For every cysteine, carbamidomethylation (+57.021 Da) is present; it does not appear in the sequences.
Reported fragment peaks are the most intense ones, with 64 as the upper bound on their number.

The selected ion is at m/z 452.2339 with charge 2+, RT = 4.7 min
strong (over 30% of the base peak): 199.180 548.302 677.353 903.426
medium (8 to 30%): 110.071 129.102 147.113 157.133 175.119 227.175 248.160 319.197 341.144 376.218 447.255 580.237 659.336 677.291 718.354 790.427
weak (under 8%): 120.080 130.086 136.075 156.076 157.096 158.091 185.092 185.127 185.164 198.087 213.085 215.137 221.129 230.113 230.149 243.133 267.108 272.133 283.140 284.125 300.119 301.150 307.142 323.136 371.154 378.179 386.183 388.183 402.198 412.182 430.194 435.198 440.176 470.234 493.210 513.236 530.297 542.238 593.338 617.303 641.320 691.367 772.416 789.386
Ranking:
1. ILPSDACK	confident, 99%
PTMs: only the fixed ones
Molecular formula: C38H66N10O13S
Calculated mass: 902.4532 Da
Mass error: +0.1 ppm
Share of listed intensity explained: 31%
Backbone bonds with an ion: 6 of 7
Precursor neutral mass: 902.453 Da
Stretches of unproven order: none
Peak labels:
y1+: 147.113
y2+: 307.142
y3+: 378.179
y4+: 493.210
y5+: 580.237
y6+: 677.291
b2+: 227.175
y1-H2O+: 129.102
y1-NH3+: 130.086
a2+: 199.180
PSD internal: 300.119
PSDA internal: 371.154

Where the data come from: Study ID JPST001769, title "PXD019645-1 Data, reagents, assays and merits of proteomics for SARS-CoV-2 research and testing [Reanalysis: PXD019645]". Proteins were cut into peptides with trypsin. Tandem mass spectra were obtained on Orbitrap Fusion Lumos.